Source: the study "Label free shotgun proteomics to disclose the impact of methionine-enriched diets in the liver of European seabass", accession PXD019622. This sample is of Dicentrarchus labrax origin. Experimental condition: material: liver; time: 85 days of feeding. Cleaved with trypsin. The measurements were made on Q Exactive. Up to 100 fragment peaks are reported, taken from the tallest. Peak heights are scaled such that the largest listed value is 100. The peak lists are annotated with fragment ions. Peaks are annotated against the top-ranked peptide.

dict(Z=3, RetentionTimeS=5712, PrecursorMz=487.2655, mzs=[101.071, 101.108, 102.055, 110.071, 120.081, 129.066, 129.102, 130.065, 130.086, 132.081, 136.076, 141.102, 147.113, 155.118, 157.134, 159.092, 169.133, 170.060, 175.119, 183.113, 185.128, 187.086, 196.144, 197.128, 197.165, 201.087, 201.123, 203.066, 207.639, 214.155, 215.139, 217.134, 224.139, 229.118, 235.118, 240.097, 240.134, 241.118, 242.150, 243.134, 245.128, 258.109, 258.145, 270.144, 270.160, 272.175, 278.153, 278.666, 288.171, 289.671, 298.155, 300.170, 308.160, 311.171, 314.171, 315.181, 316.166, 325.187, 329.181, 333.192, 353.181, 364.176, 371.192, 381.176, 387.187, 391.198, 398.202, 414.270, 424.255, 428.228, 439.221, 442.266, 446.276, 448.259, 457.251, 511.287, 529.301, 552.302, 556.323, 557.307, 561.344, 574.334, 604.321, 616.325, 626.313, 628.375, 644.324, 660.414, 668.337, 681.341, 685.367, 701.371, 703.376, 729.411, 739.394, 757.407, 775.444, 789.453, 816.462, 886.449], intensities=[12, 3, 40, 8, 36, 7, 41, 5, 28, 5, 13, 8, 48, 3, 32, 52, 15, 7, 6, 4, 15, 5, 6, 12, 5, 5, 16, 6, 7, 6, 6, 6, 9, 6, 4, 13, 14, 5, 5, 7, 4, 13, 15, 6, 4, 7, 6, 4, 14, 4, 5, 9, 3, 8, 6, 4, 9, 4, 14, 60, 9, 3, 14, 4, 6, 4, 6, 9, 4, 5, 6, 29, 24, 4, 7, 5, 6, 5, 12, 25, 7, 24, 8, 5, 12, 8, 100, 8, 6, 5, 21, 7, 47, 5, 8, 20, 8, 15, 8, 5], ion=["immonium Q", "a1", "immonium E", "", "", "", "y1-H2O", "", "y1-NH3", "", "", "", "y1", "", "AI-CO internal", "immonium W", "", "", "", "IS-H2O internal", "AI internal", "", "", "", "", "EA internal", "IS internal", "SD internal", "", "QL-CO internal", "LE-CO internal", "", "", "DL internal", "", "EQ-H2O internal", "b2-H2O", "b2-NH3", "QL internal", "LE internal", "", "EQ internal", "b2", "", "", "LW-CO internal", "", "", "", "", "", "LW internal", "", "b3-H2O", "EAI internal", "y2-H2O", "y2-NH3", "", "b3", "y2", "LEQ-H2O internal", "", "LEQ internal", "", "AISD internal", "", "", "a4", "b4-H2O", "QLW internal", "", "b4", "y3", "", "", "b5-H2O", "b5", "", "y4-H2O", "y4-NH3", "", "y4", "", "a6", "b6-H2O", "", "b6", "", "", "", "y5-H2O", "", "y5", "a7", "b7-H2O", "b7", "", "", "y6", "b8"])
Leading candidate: KEAISDLEQLWK
Assignment confidence: 99%
Modifications: none
Chemical formula: C66H106N16O21
Calculated mass: 1458.7718 Da
Precursor error: +1.9 ppm
Bond coverage: 10 of 11
Protein match: Signal recognition particle subunit SRP72 (srp72, A0A8C4EPP8)
Organism: Dicentrarchus labrax
Order not shown by the fragments: K1-E2